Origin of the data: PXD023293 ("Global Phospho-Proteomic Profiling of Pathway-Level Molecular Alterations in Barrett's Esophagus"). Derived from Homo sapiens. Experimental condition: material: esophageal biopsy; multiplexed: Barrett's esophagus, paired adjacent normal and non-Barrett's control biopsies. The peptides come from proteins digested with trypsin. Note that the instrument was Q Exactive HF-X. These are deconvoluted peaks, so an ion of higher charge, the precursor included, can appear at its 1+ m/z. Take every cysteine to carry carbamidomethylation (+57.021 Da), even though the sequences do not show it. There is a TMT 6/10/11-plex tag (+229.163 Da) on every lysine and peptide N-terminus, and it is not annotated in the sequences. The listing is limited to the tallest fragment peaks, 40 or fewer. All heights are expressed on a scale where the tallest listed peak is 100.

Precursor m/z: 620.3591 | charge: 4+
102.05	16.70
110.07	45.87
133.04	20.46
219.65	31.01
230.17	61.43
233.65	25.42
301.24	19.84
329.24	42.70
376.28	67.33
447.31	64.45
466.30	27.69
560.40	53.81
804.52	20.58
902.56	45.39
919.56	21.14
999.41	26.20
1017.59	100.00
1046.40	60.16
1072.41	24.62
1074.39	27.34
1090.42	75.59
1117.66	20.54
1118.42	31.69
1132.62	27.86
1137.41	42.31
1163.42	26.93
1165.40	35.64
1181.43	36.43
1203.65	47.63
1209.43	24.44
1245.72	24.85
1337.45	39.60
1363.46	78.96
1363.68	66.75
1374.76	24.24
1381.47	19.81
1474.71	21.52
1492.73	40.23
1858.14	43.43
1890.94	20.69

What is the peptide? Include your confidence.
KSTGSPTQETQAPFIAK 0.99

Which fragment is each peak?
376.28 is y1 | 447.31 is y2 | 560.40 is y3 | 804.52 is y5 | 919.56 is b5 | 1117.66 is b7 | 1245.72 is b8 | 1374.76 is b9 | 102.05 is imm E | 230.17 is whole tag

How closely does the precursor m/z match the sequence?
The m/z should be 620.3597 in theory, so the error is -1.0 ppm.

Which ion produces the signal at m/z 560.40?
Assignment for m/z 560.40: y3, i.e. the last 3 residues (IAK), charge 1+.